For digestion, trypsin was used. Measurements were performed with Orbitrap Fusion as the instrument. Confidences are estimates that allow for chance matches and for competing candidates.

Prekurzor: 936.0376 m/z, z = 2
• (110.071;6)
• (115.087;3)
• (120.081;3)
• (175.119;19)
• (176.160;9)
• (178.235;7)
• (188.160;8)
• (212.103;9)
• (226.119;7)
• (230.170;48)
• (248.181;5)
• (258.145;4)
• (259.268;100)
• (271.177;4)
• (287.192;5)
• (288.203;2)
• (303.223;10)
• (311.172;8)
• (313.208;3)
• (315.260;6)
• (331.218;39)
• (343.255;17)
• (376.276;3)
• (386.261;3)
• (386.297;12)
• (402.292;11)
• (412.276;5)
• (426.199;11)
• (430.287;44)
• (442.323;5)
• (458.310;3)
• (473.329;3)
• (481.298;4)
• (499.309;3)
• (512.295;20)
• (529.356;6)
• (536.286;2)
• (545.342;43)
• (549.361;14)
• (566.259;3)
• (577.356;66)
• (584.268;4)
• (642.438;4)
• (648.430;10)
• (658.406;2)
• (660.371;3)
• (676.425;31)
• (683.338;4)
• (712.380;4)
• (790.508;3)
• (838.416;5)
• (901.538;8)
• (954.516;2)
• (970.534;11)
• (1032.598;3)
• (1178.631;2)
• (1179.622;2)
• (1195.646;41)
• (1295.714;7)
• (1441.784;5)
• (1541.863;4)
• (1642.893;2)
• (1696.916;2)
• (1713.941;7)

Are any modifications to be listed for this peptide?
Yes, namely a TMT 6/10/11-plex tag on the N-terminus.

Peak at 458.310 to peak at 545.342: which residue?
The spacing comes out at 87.032. That corresponds to serine (S), residue mass 87.032.

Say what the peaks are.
{"imm(F)": 120.081, "y1": 175.119, "int PN": 212.103, "int PQ": 226.119, "intact tag": 230.170, "int SAV": 258.145, "y2-NH3": 271.177, "y2": 288.203, "a1": 303.223, "int PNV": 311.172, "b1": 331.218, "a2": 402.292, "b2-H2O": 412.276, "int PNVD": 426.199, "b2": 430.287, "y4": 458.310, "int PQPNV": 536.286, "y5": 545.342, "a3": 549.361, "b3": 577.356, "int PNVDSA": 584.268, "a4": 648.430, "y6": 660.371, "b4": 676.425, "b6": 901.538, "y9": 970.534, "y11": 1195.646, "y13": 1441.784}

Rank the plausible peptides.
[+229.1629]-TVFVPQPNVDSAVIR (99%)